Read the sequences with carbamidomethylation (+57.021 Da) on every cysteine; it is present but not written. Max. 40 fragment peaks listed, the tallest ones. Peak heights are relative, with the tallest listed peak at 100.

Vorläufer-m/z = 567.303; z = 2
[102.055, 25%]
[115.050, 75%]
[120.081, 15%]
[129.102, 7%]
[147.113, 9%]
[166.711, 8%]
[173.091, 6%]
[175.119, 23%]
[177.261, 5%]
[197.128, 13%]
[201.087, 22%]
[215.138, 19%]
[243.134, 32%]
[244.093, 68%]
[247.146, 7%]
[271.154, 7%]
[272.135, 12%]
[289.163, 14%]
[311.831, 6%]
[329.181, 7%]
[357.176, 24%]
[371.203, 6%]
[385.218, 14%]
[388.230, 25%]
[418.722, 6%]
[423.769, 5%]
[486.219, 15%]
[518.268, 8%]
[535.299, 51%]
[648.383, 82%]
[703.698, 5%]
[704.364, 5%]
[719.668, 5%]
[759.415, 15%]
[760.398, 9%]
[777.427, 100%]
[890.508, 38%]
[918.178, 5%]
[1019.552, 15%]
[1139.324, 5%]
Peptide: (carb)-AEIELFVNR
Confidence in the match: very high
Also possible: none in contention
Formula: C50H80N14O16; Theoretical neutral mass: 1132.5877 Da; Bonds covered: 8 of 8; Protein: Transmembrane 9 superfamily member 2 (TM9SF2, Q99805); Protein's organism: Homo sapiens; Stretches of unproven order: none
Explained peaks:
102.055  immonium E
115.050  b1+
120.081  immonium F
175.119  y1+
215.138  EI-CO internal
243.134  EI internal
244.093  b2+
247.146  FV internal
272.135  y2-NH3+
289.163  y2+
329.181  a3+
357.176  b3+
371.203  y3-NH3+
388.230  y3+
486.219  b4+
518.268  y4-NH3+
535.299  y4+
648.383  y5+
759.415  y6-H2O+
760.398  y6-NH3+
777.427  y6+
890.508  y7+
1019.552  y8+

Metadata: organism=Homo sapiens. The digest was prepared with trypsin. Fragmentation was done with HCD.